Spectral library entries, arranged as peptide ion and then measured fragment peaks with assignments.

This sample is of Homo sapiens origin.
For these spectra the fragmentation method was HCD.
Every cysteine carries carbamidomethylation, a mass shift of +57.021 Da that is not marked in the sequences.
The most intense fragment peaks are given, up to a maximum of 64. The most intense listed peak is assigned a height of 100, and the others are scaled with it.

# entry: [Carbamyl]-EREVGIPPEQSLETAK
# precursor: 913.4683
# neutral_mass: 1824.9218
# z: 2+
m/z | norm. int. | ion
110.071 | 8 | 
120.080 | 9 | 
129.102 | 28 | y1-H2O+
130.086 | 12 | y1-NH3+
136.075 | 17 | 
137.103 | 7 | 
137.116 | 25 | 
143.117 | 19 | 
147.112 | 27 | y1+
155.126 | 11 | 
167.092 | 14 | 
175.118 | 8 | 
181.138 | 9 | 
188.138 | 7 | 
201.122 | 7 | y2-NH3+
217.081 | 8 | 
218.149 | 11 | y2+
231.060 | 8 | 
240.097 | 10 | 
243.133 | 9 | internal LE
252.178 | 10 | 
276.063 | 7 | 
299.170 | 7 | 
308.169 | 8 | 
318.189 | 8 | 
319.196 | 18 | y3+
330.164 | 12 | internal SLE
332.122 | 7 | 
381.222 | 13 | 
390.233 | 8 | 
423.132 | 9 | 
468.253 | 6 | 
553.296 | 9 | 
555.318 | 7 | 
556.292 | 7 | 
557.265 | 7 | b4+
614.289 | 8 | b5+
624.328 | 7 | 
699.376 | 26 | a6+
702.362 | 9 | 
727.371 | 100 | b6+
781.371 | 12 | 
785.426 | 13 | 
821.380 | 7 | 
827.436 | 22 | y15++
860.924 | 54 | 
864.415 | 7 | 
886.438 | 9 | 
904.440 | 28 | b8-NH3+
905.468 | 43 | 
911.482 | 7 | 
922.427 | 10 | 
1000.545 | 7 | 
1006.520 | 8 | 
1050.517 | 9 | b9+
1081.543 | 8 | y10-H2O+
1093.545 | 7 | 
1099.555 | 57 | y10+
1102.510 | 13 | 
1201.581 | 7 | 
1269.637 | 10 | 
1326.682 | 7 | 
1397.752 | 7 | 
1507.738 | 10 | b13+
How sure: firm, 99%

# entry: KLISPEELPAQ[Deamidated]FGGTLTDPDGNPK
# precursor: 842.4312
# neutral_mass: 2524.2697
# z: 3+
m/z | norm. int. | ion
120.081 | 28 | Imm-F
129.102 | 9 | y1-H2O+
141.102 | 5 | internal PA-CO
147.112 | 4 | y1+
159.091 | 7 | 
166.061 | 8 | 
169.097 | 9 | internal PA
199.180 | 5 | 
215.139 | 4 | internal TL
226.154 | 8 | y2-H2O+
227.102 | 8 | internal PE
244.165 | 22 | y2+
283.175 | 4 | 
298.139 | 18 | internal PAQ[Deamidated]
334.129 | 4 | 
345.154 | 6 | 
352.139 | 10 | 
355.270 | 10 | b3+
356.144 | 12 | internal PEE
358.207 | 4 | y3+
384.152 | 14 | internal PDGN
415.230 | 25 | y4+
424.291 | 4 | b4-H2O+
442.303 | 10 | b4+
443.176 | 6 | internal SPEE
445.206 | 6 | internal PAQ[Deamidated]F
469.228 | 12 | internal PEEL
470.226 | 4 | y9-NH3++
504.288 | 5 | b9++
520.253 | 5 | y10-H2O++
530.255 | 4 | y5+
556.263 | 11 | 
600.226 | 5 | 
604.333 | 7 | b11++
609.300 | 5 | y6-H2O+
627.310 | 100 | y6+
642.287 | 7 | 
650.810 | 4 | y13-H2O++
669.339 | 5 | 
673.365 | 4 | 
742.335 | 30 | y7+
755.390 | 9 | 
759.397 | 6 | 
766.347 | 5 | 
797.438 | 19 | b7+
799.373 | 4 | y16-H2O++
808.372 | 4 | y16++
832.919 | 9 | 
892.506 | 6 | b8-H2O+
910.524 | 54 | b8+
956.466 | 25 | y9+
972.479 | 6 | 
1057.513 | 10 | y10+
1078.614 | 14 | b10+
1096.518 | 5 | y11-H2O+
1114.528 | 13 | y11+
1153.547 | 8 | y12-H2O+
1171.558 | 19 | y12+
1207.657 | 35 | b11+
1300.620 | 7 | y13-H2O+
1318.616 | 7 | y13+
1331.698 | 20 | 
1354.734 | 9 | b12+
1412.735 | 4 | 
How sure: firm, 99%